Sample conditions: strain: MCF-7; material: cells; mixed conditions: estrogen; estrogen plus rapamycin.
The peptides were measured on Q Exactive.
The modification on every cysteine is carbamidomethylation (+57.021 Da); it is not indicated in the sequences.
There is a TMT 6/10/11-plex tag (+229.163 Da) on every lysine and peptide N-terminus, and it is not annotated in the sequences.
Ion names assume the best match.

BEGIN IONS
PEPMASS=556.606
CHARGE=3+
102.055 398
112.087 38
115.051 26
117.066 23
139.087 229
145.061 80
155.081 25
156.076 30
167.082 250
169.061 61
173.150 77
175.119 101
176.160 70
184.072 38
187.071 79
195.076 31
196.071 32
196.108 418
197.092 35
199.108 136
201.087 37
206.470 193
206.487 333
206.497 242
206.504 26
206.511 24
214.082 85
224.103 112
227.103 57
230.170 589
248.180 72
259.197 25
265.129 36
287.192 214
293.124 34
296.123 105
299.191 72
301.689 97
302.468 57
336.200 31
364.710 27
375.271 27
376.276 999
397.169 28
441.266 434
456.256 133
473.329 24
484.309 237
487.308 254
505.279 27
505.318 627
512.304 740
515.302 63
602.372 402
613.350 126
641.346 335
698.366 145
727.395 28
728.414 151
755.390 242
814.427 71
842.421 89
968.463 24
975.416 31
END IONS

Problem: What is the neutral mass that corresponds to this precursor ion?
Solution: Result 1666.796 Da; calc: (m/z − 1.00728) × 3.

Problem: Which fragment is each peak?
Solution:
376.276  y1 +K
505.318  y2 +E
602.372  y3 +P
301.689  y3^2+
287.192  b1 +G
441.266  b3 +PG
512.304  b4 +A
641.346  b5 +E
698.366  b6 +G
755.390  b7 +G
842.421  b8 +S
487.308  y2-H2O
336.200  y4-H3PO4^2+
728.414  y5-H3PO4
364.710  y5-H3PO4^2+
968.463  b10-H3PO4
259.197  a1
484.309  a4
613.350  a5
727.395  a7
814.427  a8
115.051  internal GG
117.066  internal GS-CO
145.061  internal GS
155.081  internal PG
169.061  internal EG-H2O
187.071  internal EG
199.108  internal PE-CO
201.087  internal AE
227.103  internal PE
102.055  imm(E)
230.170  whole tag

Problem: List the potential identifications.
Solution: GPGAEGGSGS(+79.97)PEK
Confidence in the match: 99%

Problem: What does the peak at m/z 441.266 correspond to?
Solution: m/z: 441.266 | Ion: b3 | Description: the first 3 residues (GPG), charge 1+